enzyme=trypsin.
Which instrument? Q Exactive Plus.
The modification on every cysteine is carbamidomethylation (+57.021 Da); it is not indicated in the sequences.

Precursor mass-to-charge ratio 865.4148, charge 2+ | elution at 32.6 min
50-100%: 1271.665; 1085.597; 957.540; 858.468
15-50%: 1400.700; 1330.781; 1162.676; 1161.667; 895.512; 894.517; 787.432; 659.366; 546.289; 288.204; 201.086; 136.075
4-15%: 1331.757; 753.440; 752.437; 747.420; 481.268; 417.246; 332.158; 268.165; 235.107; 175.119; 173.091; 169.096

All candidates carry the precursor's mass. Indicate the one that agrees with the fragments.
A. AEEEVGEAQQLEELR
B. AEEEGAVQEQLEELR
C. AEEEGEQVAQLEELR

C
Matched ions (b and y): 9 for A, 9 for B and 12 for C.

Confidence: 99%
Matched peaks:
- y1+, 175.12
- y2+, 288.20
- y3+, 417.25
- y4+, 546.29
- y5+, 659.37
- y6+, 787.43
- y7+, 858.47
- y8+, 957.54
- y9+, 1085.60
- y11+, 1271.67
- y12+, 1400.70
- b2+, 201.09
- a2+, 173.09